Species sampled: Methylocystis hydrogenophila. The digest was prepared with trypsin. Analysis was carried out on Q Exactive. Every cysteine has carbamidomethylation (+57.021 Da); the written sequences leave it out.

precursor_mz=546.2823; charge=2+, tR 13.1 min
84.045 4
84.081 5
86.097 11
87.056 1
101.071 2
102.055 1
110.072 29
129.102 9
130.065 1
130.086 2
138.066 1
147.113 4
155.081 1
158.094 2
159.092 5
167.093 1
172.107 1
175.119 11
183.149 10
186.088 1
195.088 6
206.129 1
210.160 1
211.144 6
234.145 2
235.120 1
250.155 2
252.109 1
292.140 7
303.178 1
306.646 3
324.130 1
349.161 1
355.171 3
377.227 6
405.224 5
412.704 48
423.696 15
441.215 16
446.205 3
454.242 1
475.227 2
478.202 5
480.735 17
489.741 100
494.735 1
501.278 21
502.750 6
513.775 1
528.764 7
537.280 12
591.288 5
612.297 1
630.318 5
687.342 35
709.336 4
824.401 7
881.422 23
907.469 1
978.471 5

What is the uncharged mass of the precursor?
Applying (m/z − 1.00728) × 2 yields 1090.550 Da.

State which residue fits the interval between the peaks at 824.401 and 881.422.
The spacing comes out at 57.021. That corresponds to glycine (G), residue mass 57.021.

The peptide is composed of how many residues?
10 residues in total.

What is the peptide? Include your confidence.
LPGHGEPTQR, very strong, 99%

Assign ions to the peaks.
175.119 is y1 | 303.178 is y2 | 501.278 is y4 | 630.318 is y5 | 687.342 is y6 | 824.401 is y7 | 412.704 is y7++ | 881.422 is y8 | 441.215 is y8++ | 978.471 is y9 | 489.741 is y9++ | 211.144 is b2 | 405.224 is b4 | 591.288 is b6 | 158.094 is y1-NH3 | 480.735 is y9-H2O++ | 250.155 is b3-H2O | 183.149 is a2 | 377.227 is a4 | 537.280 is precursor-H2O++ | 155.081 is int(PG) | 167.093 is int(GH-CO) | 195.088 is int(GH) | 252.109 is int(GHG) | 292.140 is int(PGH) | 324.130 is int(HGE) | 349.161 is int(PGHG) | 478.202 is int(PGHGE) | 84.045 is E-H2O immonium | 86.097 is L/I immonium | 101.071 is Q immonium | 102.055 is E immonium | 110.072 is H immonium